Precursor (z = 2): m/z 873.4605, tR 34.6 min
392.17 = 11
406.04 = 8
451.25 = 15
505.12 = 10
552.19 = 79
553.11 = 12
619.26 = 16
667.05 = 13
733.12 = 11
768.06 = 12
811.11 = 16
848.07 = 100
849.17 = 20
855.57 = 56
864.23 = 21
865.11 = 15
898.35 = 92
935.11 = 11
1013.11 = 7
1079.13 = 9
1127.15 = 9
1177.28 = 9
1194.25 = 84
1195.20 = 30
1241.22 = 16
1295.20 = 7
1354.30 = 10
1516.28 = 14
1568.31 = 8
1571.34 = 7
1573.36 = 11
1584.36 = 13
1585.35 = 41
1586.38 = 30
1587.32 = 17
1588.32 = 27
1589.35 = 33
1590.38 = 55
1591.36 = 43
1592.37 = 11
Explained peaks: b1+ 392.17, y5++ 406.04, y1+ 451.25, b2+ 505.12, y2+ 552.19, y2+ isotope 553.11, b3+ 619.26, y3+ 667.05, b4+ 733.12, y5+ 811.11, b5+ 848.07, b5+ isotope 849.17, precursor-H2O++ 864.23, y6+ 898.35, b6+ 935.11, y7+ 1013.11, b8+ 1079.13, y8+ 1127.15, b9-NH3+ 1177.28, b9+ 1194.25, b9+ isotope 1195.20, y9+ 1241.22, b10+ 1295.20, y10+ 1354.30
Candidates:
- (+304.21)-SLNNDSGSDTK(+304.21) - high, 99%
Chemical formula: C59[13C]14H122N16[15N]4O28; Theoretical neutral mass: 1744.9089 Da; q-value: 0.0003; Observed mass: 1744.906 Da; Order not shown by the fragments: G7-S8

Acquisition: Species of origin: Bacillus phage SPO1. Sample details: material: phage-infected cell lysate; extract: soluble protein after heat treatment (PISA); multiplexed conditions: buffer control, 3′3′-cGAMP 200 µM, 3′3′-cGG 200 µM; heat gradient 48–58 °C. The digest was prepared with trypsin. MS/MS on Orbitrap Eclipse, fragmentation by CID. The fragment scans are low resolution (about ±0.5 m/z).